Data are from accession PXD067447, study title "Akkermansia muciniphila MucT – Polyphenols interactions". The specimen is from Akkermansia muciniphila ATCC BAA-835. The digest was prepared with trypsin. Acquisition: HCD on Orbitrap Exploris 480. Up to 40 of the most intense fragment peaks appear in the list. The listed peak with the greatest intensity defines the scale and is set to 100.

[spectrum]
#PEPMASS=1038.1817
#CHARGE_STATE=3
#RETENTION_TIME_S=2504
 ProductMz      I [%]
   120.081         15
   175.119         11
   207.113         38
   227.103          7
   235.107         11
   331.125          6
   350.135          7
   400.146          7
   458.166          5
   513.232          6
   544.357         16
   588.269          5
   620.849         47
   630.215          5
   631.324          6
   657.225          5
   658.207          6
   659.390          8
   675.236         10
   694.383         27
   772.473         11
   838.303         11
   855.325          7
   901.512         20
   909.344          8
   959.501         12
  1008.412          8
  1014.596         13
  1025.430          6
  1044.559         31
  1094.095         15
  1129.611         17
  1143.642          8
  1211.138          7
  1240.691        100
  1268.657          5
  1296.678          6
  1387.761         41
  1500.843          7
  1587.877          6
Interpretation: SFDGNGNYAVGISDQSIFPEIELDQIKR (prob. 99%)
Chemical formula: C137H210N36O47 | Theoretical neutral mass: 3111.5149 Da | Mass error: +2.7 ppm | Intensity explained: 91% | Bonds covered: 19 of 27 | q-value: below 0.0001 | Protein: Large ribosomal subunit protein uL5 (rplE, B2UQM3)
Peak assignments: 120.081 -> imm F | 175.119 -> y1 | 207.113 -> a2 | 227.103 -> PE internal | 235.107 -> b2 | 331.125 -> SDQ internal | 350.135 -> b3 | 544.357 -> y4 | 620.849 -> y10(2+) | 659.390 -> y5 | 675.236 -> b7-NH3 | 694.383 -> y11(2+) | 772.473 -> y6 | 838.303 -> b8-NH3 | 855.325 -> b8 | 901.512 -> y7 | 909.344 -> b9-NH3 | 959.501 -> y16(2+) | 1008.412 -> b10-NH3 | 1014.596 -> y8 | 1025.430 -> b10 | 1044.559 -> y18(2+) | 1094.095 -> y19(2+) | 1129.611 -> y20(2+) | 1143.642 -> y9 | 1211.138 -> y21(2+) | 1240.691 -> y10 | 1296.678 -> y23(2+) | 1387.761 -> y11 | 1500.843 -> y12 | 1587.877 -> y13